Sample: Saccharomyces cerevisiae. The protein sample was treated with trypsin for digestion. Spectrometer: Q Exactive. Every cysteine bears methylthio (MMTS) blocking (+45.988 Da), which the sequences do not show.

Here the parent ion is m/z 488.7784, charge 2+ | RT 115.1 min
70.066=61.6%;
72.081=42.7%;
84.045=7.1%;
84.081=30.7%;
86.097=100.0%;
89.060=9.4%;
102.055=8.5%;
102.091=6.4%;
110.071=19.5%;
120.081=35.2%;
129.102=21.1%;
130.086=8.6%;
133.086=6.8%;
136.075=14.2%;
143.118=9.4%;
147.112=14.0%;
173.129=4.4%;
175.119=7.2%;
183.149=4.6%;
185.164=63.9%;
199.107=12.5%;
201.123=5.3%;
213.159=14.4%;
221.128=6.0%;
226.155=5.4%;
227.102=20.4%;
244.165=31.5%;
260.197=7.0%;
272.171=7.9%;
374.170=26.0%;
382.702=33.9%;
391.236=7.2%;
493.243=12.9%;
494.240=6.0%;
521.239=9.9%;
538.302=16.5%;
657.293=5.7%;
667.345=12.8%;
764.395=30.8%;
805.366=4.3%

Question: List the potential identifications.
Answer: LVPEFFPK
Estimated probability: 0.99

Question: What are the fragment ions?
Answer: 70.066 = P immonium, 72.081 = V immonium, 84.045 = E-18 immonium, 84.081 = K-17 immonium, 86.097 = L/I immonium, 102.055 = E immonium, 120.081 = F immonium, 129.102 = y1-18, 130.086 = y1-17, 147.112 = y1, 185.164 = a2, 199.107 = internal-PE-28, 213.159 = b2, 226.155 = y2-18, 227.102 = internal-PE, 244.165 = y2, 374.170 = internal-PEF, 382.702 = y6^2+, 391.236 = y3, 521.239 = internal-PEFF, 538.302 = y4, 667.345 = y5, 764.395 = y6

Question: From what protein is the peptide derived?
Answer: 5-oxoprolinase (OXP1, P28273), residues 412 to 419.